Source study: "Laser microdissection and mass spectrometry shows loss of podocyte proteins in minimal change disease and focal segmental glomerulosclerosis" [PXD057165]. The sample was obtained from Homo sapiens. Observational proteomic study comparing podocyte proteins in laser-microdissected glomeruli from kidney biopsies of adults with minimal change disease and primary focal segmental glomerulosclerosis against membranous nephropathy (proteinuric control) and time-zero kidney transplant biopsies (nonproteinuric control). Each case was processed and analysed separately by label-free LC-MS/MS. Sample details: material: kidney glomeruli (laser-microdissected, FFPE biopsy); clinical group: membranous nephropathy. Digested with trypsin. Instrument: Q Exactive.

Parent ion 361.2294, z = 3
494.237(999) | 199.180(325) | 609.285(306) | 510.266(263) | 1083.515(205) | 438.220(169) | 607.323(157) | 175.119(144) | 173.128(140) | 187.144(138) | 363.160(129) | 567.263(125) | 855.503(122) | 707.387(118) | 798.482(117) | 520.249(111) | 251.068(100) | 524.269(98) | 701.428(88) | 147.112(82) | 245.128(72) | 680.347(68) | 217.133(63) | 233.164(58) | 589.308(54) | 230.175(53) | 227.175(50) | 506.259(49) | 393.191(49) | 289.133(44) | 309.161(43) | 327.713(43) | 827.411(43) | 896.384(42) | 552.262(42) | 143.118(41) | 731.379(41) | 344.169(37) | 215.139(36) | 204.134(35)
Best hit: ILGPGLNK[+14.0157]AGK
Match probability: 55%
Not ruled out: none
Assignments:
494.237(999) "unknown" | 199.180(325) "a2" | 609.285(306) "unknown" | 510.266(263) "unknown" | 1083.515(205) "unknown" | 438.220(169) "unknown" | 607.323(157) "unknown" | 175.119(144) "unknown" | 173.128(140) "unknown" | 187.144(138) "unknown" | 363.160(129) "unknown" | 567.263(125) "unknown" | 855.503(122) "y9" | 707.387(118) "unknown" | 798.482(117) "y8" | 520.249(111) "unknown" | 251.068(100) "unknown" | 524.269(98) "unknown" | 701.428(88) "y7" | 147.112(82) "y1" | 245.128(72) "unknown" | 680.347(68) "unknown" | 217.133(63) "unknown" | 233.164(58) "unknown" | 589.308(54) "unknown" | 230.175(53) "unknown" | 227.175(50) "b2" | 506.259(49) "unknown" | 393.191(49) "unknown" | 289.133(44) "unknown" | 309.161(43) "unknown" | 327.713(43) "unknown" | 827.411(43) "unknown" | 896.384(42) "unknown" | 552.262(42) "unknown" | 143.118(41) "unknown" | 731.379(41) "unknown" | 344.169(37) "unknown" | 215.139(36) "unknown" | 204.134(35) "y2"